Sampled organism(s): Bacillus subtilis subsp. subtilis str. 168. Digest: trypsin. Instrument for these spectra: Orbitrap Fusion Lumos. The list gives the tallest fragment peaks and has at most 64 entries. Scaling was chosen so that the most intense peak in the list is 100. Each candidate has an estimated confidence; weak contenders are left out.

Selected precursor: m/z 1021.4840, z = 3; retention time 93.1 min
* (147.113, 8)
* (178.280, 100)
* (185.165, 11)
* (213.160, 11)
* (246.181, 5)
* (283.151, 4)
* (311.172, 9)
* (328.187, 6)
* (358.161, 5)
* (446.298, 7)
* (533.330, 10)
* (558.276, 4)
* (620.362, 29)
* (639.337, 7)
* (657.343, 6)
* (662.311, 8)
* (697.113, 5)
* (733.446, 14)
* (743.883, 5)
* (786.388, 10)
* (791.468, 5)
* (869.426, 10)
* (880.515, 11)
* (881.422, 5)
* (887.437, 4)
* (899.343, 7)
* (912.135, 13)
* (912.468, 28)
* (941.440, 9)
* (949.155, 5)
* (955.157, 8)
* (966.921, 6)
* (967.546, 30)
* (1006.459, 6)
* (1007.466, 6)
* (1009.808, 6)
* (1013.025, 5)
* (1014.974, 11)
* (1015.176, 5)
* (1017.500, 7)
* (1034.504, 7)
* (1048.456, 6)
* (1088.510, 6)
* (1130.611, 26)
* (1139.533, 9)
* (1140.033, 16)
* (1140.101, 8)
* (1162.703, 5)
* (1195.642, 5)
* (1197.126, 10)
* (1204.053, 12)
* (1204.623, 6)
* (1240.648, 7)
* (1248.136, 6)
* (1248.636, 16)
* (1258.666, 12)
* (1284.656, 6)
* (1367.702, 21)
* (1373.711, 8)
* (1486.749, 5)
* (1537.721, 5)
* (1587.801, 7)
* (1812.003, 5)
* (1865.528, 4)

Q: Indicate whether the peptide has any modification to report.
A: Yes, the peptide has oxidation on M11 and oxidation on M12.

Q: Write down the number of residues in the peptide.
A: 26 residues in total.

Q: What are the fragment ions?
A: 147.113 (y1); 185.165 (a2); 213.160 (b2); 246.181 (y2); 328.187 (b3); 358.161 (int(LDE)); 446.298 (y4); 533.330 (y5); 620.362 (y6); 639.337 (b6-H2O); 657.343 (b6); 733.446 (y7); 743.883 (y13++); 786.388 (b7); 869.426 (b8-H2O); 880.515 (y8); 887.437 (b8); 941.440 (y16++); 967.546 (y9); 1006.459 (y17-NH3++); 1014.974 (y17++); 1034.504 (b9); 1088.510 (y18++); 1130.611 (y10); 1240.648 (y11-H2O); 1258.666 (y11); 1486.749 (y13); 1587.801 (y14)

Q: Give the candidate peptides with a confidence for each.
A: VLDESIETFFM(ox)M(ox)TNNQYSFLSSSIVK (99%)

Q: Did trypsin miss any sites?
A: No missed sites.

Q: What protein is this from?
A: Phosphopantetheine adenylyltransferase (coaD, O34797), residues 108 to 133.